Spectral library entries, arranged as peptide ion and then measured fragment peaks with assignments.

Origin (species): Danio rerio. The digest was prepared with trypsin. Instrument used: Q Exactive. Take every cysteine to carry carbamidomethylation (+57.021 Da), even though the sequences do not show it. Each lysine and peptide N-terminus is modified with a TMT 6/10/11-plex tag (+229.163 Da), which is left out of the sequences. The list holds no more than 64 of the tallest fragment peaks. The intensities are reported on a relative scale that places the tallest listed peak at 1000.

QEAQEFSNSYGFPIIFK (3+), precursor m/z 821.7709
101.072:77 (imm(Q))
120.081:1000 (imm(F))
136.076:150 (imm(Y))
141.920:81
183.149:587 (int. PI-CO)
202.083:135 (int. SN)
211.144:406 (int. PI)
230.170:686 (tag ion)
248.181:84
358.229:162 (b1)
376.276:541 (y1)
473.329:893
487.271:513 (b2)
523.346:611 (y2)
558.310:131 (b3)
575.335:97
636.429:735 (y3)
644.394:342
658.374:116 (a4)
668.362:414 (b4-H2O)
684.959:106
686.367:661 (b4)
749.512:128 (y4)
775.437:105
787.414:121 (a5)
815.412:800 (b5)
846.565:632 (y5)
962.480:312 (b6)
987.477:613
1049.500:117
1529.196:110
Probability correct: 0.90

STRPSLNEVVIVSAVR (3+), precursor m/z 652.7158
102.056:78 (imm(E))
103.055:72
110.072:202
115.087:102
120.081:708
133.043:98
142.097:74
158.093:244 (y1-NH3)
175.119:982 (y1)
175.157:93
230.171:899 (tag ion)
231.972:70
257.161:221 (y2-NH3)
355.036:82
376.276:429
393.234:240
415.228:89 (y4-NH3)
432.257:309 (y4)
448.251:80
457.259:96
493.286:115 (b7^2)
506.320:137
531.326:367 (y5)
543.809:415
557.327:540 (b3-NH3)
557.808:776 (b8^2)
563.338:141
602.447:94
607.341:726 (b9^2)
644.411:443 (y6)
656.876:1000 (b10^2)
659.356:140
685.380:469
713.417:623 (b11^2)
741.413:304 (b5-NH3)
743.476:565 (y7)
752.396:113
842.547:342 (y8)
854.494:94 (b6-NH3)
892.515:88
900.023:100
900.507:446
914.511:85
968.534:99 (b7-NH3)
1085.633:296 (y10)
1086.612:217 (a8)
1114.604:89 (b8)
1147.687:94
1312.741:98 (b10)
1382.802:407 (y13)
Probability correct: 0.99

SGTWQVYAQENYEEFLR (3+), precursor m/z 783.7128
101.072:362 (imm(Q))
107.725:83
120.081:104 (imm(F))
136.076:841 (imm(Y))
159.092:396 (imm(W))
175.119:306 (y1)
230.171:315 (tag ion)
263.139:172 (int. VY)
343.256:90
376.700:303
435.272:90 (y3)
457.262:108 (b3-H2O)
475.271:646 (b3)
564.315:122 (y4)
633.357:129 (a4)
661.351:358 (b4)
693.356:125 (y5)
741.126:96
761.415:119 (a5)
789.408:1000 (b5)
871.440:105
888.479:159 (b6)
1099.508:296 (y8)
1227.559:121 (y9)
Probability correct: 0.99